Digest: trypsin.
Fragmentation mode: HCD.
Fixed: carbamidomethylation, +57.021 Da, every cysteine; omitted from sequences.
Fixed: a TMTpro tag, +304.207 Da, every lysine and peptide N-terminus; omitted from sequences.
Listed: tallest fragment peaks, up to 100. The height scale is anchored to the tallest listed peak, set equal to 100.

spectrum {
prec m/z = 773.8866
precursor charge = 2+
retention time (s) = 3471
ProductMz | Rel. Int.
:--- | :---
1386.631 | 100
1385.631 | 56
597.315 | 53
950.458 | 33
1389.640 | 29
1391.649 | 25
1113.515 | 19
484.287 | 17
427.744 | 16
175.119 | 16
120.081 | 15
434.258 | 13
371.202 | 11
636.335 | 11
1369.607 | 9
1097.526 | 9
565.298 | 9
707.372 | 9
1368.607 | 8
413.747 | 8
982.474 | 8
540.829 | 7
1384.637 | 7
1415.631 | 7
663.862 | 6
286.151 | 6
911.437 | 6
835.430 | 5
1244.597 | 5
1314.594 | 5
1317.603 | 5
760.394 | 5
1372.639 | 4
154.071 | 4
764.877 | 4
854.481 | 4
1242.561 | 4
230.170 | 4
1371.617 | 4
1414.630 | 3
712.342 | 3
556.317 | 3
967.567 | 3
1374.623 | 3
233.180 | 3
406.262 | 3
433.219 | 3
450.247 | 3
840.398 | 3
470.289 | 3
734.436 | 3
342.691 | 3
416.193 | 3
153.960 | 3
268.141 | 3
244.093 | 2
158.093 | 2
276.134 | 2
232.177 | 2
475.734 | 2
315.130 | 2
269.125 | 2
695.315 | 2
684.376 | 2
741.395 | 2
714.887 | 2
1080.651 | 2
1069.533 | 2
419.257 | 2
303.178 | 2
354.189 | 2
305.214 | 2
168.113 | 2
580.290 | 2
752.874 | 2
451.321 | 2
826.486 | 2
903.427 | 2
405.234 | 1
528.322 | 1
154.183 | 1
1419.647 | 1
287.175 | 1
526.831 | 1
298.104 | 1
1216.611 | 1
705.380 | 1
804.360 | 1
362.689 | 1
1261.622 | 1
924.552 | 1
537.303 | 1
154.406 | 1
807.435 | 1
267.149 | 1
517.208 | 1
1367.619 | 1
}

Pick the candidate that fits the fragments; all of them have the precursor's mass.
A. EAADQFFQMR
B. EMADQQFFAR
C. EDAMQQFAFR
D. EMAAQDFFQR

D, EMAAQDFFQR. Looking at matched b and y ions, we get 4 for A, 8 for B, 4 for C and 17 for D.

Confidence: 0.99
Fragment annotation: {"597.315": "y4", "950.458": "b6", "1113.515": "y9", "175.119": "y1", "120.081": "immonium F", "434.258": "b1", "636.335": "b3", "1097.526": "b7", "565.298": "b2", "707.372": "b4", "982.474": "y8", "286.151": "y2-NH3", "911.437": "y7", "835.430": "b5", "1244.597": "b8", "764.877": "p-H2O^2", "712.342": "y5", "406.262": "a1", "433.219": "y3-NH3", "450.247": "y3", "840.398": "y6", "158.093": "y1-NH3", "315.130": "int. AQD", "695.315": "y5-NH3", "1069.533": "a7", "303.178": "y2", "305.214": "cleaved tag", "580.290": "y4-NH3", "537.303": "a2", "807.435": "a5"}